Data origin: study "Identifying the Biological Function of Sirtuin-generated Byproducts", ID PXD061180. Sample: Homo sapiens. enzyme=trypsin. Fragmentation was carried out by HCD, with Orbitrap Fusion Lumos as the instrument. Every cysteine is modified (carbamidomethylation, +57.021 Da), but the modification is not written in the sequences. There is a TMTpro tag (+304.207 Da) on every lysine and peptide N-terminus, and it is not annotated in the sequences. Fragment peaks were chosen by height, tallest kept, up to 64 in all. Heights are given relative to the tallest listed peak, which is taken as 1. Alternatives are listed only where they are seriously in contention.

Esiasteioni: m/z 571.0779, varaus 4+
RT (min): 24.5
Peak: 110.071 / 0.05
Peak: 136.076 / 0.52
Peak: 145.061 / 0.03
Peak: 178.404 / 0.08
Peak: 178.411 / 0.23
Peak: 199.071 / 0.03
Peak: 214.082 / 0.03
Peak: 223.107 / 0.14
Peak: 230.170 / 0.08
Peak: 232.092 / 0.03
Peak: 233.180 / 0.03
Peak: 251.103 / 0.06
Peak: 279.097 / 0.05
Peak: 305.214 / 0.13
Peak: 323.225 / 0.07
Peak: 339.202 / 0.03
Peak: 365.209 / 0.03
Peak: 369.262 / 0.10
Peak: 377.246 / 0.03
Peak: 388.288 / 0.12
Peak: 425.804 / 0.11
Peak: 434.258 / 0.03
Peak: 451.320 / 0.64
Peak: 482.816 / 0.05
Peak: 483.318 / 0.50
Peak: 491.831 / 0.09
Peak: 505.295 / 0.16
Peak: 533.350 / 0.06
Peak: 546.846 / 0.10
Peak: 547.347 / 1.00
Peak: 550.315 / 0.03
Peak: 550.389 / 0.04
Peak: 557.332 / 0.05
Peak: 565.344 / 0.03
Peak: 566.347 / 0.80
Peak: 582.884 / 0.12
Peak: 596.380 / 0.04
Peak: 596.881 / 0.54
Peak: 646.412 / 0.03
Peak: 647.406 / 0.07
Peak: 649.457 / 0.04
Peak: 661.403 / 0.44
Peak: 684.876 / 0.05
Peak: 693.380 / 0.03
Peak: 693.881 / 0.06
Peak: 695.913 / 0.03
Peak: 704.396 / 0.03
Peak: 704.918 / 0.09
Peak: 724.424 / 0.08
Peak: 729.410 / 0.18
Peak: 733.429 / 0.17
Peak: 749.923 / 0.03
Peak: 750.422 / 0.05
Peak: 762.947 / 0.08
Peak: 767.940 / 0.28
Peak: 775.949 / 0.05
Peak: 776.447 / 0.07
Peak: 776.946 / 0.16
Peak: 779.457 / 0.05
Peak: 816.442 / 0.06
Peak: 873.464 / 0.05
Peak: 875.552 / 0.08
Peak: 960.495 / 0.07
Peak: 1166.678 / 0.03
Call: KLDQVESGSYDK
Chance of being right: 99%
Not ruled out: none in contention
Formula: C82[13C]21H168N18[15N]6O32
Precursor mass error: +1.8 ppm
Matched intensity: 73%
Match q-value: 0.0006
Protein match: Coiled-coil domain-containing protein 186 (CCDC186, Q7Z3E2)
Protein's organism: Homo sapiens
Neutral mass: 2280.282 Da
Peak assignments:
Peak: 110.071 / 0.05 "n/a"
Peak: 136.076 / 0.52 "imm(Y)"
Peak: 145.061 / 0.03 "internal SG"
Peak: 178.404 / 0.08 "n/a"
Peak: 178.411 / 0.23 "n/a"
Peak: 199.071 / 0.03 "n/a"
Peak: 214.082 / 0.03 "internal SGS-H2O"
Peak: 223.107 / 0.14 "internal SY-CO"
Peak: 230.170 / 0.08 "n/a"
Peak: 232.092 / 0.03 "internal SGS"
Peak: 233.180 / 0.03 "n/a"
Peak: 251.103 / 0.06 "internal SY"
Peak: 279.097 / 0.05 "internal YD"
Peak: 305.214 / 0.13 "whole tag"
Peak: 323.225 / 0.07 "n/a"
Peak: 339.202 / 0.03 "n/a"
Peak: 365.209 / 0.03 "y3²⁺"
Peak: 369.262 / 0.10 "b1²⁺"
Peak: 377.246 / 0.03 "n/a"
Peak: 388.288 / 0.12 "n/a"
Peak: 425.804 / 0.11 "b2²⁺"
Peak: 434.258 / 0.03 "n/a"
Peak: 451.320 / 0.64 "y1"
Peak: 482.816 / 0.05 "n/a"
Peak: 483.318 / 0.50 "b3²⁺"
Peak: 491.831 / 0.09 "n/a"
Peak: 505.295 / 0.16 "n/a"
Peak: 533.350 / 0.06 "n/a"
Peak: 546.846 / 0.10 "n/a"
Peak: 547.347 / 1.00 "b4²⁺"
Peak: 550.315 / 0.03 "n/a"
Peak: 550.389 / 0.04 "n/a"
Peak: 557.332 / 0.05 "n/a"
Peak: 565.344 / 0.03 "n/a"
Peak: 566.347 / 0.80 "y2"
Peak: 582.884 / 0.12 "n/a"
Peak: 596.380 / 0.04 "n/a"
Peak: 596.881 / 0.54 "b5²⁺"
Peak: 646.412 / 0.03 "n/a"
Peak: 647.406 / 0.07 "n/a"
Peak: 649.457 / 0.04 "n/a"
Peak: 661.403 / 0.44 "b6²⁺"
Peak: 684.876 / 0.05 "n/a"
Peak: 693.380 / 0.03 "n/a"
Peak: 693.881 / 0.06 "n/a"
Peak: 695.913 / 0.03 "b7-H2O²⁺"
Peak: 704.396 / 0.03 "n/a"
Peak: 704.918 / 0.09 "b7²⁺"
Peak: 724.424 / 0.08 "b8-H2O²⁺"
Peak: 729.410 / 0.18 "y3"
Peak: 733.429 / 0.17 "b8²⁺"
Peak: 749.923 / 0.03 "n/a"
Peak: 750.422 / 0.05 "n/a"
Peak: 762.947 / 0.08 "n/a"
Peak: 767.940 / 0.28 "b9-H2O²⁺"
Peak: 775.949 / 0.05 "n/a"
Peak: 776.447 / 0.07 "n/a"
Peak: 776.946 / 0.16 "b9²⁺"
Peak: 779.457 / 0.05 "n/a"
Peak: 816.442 / 0.06 "y4"
Peak: 873.464 / 0.05 "y5"
Peak: 875.552 / 0.08 "n/a"
Peak: 960.495 / 0.07 "y6"
Peak: 1166.678 / 0.03 "n/a"